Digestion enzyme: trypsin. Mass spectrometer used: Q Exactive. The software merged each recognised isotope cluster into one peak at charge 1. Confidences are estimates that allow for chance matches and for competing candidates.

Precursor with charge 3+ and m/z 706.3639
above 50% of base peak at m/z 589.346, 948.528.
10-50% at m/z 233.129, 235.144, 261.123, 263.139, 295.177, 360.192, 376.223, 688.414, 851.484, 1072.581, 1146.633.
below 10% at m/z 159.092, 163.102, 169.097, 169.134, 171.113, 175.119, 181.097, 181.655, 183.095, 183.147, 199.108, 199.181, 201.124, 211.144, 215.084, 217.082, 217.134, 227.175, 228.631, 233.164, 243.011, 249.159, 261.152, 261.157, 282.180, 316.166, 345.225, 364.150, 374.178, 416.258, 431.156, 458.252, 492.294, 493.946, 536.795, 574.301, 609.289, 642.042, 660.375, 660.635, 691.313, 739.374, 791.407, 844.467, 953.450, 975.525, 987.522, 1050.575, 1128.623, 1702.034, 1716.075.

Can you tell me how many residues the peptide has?
Length: 18 residues.

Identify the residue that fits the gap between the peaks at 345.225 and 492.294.
A residue mass of 147.068, that of phenylalanine (F), matches the observed gap of 147.069.

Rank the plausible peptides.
{"VYLFSEMTPTPYVPFAVR": 0.99}

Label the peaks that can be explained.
{"y1": 175.119, "y3": 345.225, "y4": 492.294, "y5": 589.346, "y5(2+)": 295.177, "y6": 688.414, "y7": 851.484, "y8": 948.528, "y10": 1146.633, "b2": 263.139, "b3": 376.223, "b6": 739.374, "y10-H2O": 1128.623, "b8-H2O": 953.450, "a2": 235.144, "int AV": 171.113, "int TP-H2O": 181.097, "int TP": 199.108, "int SE": 217.082, "int PY-CO": 233.129, "int LF-CO": 233.164, "int PY": 261.123, "int LF": 261.157, "int PFA": 316.166, "int PYV": 360.192, "int FSE": 364.150}

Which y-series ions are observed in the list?
y1, y3, y4, y5, y6, y7, y8 and y10.